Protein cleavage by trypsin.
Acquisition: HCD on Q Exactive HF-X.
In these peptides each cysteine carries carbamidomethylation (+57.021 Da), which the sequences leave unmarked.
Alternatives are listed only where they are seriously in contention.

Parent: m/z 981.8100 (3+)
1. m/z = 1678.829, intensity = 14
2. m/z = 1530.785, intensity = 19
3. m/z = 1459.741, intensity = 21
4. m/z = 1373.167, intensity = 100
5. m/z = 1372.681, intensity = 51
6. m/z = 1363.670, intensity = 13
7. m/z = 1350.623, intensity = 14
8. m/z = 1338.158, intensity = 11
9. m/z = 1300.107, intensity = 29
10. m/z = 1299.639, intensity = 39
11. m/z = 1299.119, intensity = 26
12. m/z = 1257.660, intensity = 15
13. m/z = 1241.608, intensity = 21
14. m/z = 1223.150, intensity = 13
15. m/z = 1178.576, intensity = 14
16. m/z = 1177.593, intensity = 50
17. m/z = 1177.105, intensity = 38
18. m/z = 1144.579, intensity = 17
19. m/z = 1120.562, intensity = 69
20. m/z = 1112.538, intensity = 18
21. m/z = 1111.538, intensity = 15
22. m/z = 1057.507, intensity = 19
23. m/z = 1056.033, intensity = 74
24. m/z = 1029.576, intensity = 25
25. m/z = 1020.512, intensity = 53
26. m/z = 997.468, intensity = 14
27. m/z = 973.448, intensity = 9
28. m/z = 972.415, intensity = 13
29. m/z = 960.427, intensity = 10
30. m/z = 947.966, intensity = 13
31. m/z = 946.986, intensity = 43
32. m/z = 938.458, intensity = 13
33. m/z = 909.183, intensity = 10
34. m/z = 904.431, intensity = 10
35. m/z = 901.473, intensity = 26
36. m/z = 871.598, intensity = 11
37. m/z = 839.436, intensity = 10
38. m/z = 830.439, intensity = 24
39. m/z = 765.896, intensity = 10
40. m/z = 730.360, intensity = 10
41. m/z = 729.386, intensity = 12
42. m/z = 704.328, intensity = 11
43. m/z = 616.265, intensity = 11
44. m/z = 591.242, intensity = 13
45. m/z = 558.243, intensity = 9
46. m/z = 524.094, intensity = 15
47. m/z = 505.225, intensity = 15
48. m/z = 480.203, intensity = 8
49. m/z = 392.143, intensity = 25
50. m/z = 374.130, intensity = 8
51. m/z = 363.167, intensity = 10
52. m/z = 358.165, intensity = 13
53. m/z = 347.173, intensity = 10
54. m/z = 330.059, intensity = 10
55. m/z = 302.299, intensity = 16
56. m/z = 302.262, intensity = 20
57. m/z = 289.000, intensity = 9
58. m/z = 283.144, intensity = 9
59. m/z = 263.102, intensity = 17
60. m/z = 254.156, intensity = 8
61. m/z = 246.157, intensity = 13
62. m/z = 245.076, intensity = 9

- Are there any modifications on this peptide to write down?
  Nope.

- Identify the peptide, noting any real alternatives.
  AQFDELEAFSQFASDLDKATQNQLAR - confident

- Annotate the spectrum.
  246.157 [y2] | 830.439 [y7] | 901.473 [y8] | 1029.576 [y9] | 1459.741 [y13] | 1530.785 [y14] | 765.896 [y14 2+] | 839.436 [y15 2+] | 946.986 [y17 2+] | 1020.512 [y18 2+] | 1056.033 [y19 2+] | 1120.562 [y20 2+] | 1177.105 [y21 2+] | 1241.608 [y22 2+] | 1299.119 [y23 2+] | 1372.681 [y24 2+] | 347.173 [b3] | 591.242 [b5] | 704.328 [b6] | 1057.507 [b19 2+] | 938.458 [y17-NH3 2+] | 1111.538 [y20-H2O 2+] | 1363.670 [y24-H2O 2+] | 245.076 [int(DE)] | 263.102 [int(FD)] | 363.167 [int(FSQ)] | 392.143 [int(FDE)]

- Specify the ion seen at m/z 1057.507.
  The m/z 1057.507 peak is b19 2+, meaning the first 19 residues (AQFDELEAFSQFASDLDKA), charge 2+.

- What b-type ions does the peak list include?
  b3, b5, b6 and b19.

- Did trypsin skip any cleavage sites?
  1 missed, following K18.

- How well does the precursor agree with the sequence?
  Computed m/z 981.8088, giving +1.2 ppm error.